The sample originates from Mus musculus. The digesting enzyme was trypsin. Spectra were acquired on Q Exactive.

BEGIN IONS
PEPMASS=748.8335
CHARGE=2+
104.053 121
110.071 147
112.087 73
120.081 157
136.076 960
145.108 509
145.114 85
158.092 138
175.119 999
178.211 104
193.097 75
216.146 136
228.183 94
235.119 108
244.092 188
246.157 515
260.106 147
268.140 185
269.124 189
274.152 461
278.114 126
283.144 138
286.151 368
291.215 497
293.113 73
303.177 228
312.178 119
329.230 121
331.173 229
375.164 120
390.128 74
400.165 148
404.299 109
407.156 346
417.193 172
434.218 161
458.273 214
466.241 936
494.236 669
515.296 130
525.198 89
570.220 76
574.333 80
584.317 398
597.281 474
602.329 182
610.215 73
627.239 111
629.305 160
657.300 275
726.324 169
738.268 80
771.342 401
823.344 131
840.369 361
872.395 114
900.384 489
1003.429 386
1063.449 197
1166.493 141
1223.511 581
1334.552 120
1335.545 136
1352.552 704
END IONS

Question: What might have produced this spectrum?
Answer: (itraq4)-EGYYNEYMQR [99%]

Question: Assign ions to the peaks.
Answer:
175.119  y1
303.177  y2
434.218  y3
597.281  y4
726.324  y5
840.369  y6
1003.429  y7
1166.493  y8
1223.511  y9
274.152  b1
331.173  b2
494.236  b3
657.300  b4
771.342  b5
900.384  b6
1063.449  b7
158.092  y1-NH3
286.151  y2-NH3
417.193  y3-NH3
823.344  y6-NH3
246.157  a1
466.241  a3
629.305  a4
872.395  a6
244.092  int NE
260.106  int MQ
278.114  int YN
293.113  int EY
407.156  int YNE
570.220  int YYNE
104.053  imm(M)
112.087  imm(R-NH3)
136.076  imm(Y)
145.108  whole tag

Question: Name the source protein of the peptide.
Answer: Phosphoethanolamine/phosphocholine phosphatase (Phospho1, Q8R2H9), residues 65 to 74; the same sequence is also encoded elsewhere (other genes: 1).